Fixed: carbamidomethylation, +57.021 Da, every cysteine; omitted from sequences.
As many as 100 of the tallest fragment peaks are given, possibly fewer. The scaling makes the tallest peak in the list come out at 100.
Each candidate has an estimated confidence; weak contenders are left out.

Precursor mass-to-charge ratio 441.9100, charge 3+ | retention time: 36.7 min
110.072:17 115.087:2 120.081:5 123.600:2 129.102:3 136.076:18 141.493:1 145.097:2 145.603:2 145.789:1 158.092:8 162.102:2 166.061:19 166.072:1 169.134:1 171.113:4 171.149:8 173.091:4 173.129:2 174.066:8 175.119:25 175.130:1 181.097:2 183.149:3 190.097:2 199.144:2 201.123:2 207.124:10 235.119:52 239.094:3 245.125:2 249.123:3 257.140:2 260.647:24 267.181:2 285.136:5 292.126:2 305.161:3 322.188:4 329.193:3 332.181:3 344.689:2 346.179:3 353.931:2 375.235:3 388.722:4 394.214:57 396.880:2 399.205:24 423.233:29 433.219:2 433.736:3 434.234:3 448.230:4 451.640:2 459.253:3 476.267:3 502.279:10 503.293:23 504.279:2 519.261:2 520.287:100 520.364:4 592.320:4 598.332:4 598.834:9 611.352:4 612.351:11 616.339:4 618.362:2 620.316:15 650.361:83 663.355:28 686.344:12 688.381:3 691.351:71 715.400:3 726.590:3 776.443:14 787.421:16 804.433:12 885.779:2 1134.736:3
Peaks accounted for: y1 +R 175.119, y3 +LS 375.235, y4 +Q 503.293, y5 +F 650.361, y6 +H 787.421, y6(2+) 394.214, y1-NH3 158.092, y2-NH3 245.125, y7-H2O(2+) 433.736, b3-NH3 423.233, b4-NH3 520.287, b4-NH3(2+) 260.647, internal-LS-CO 173.129, internal-LS 201.123, internal-PH-CO 207.124, internal-PH 235.119, internal-HF-CO 257.140, internal-HF 285.136, immonium H 110.072, immonium F 120.081
Likeliest peptide: [Acetyl]-QRLPHFQLSR, likely, 80%

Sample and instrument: The sample comes from Homo sapiens. Precursors were fragmented using HCD.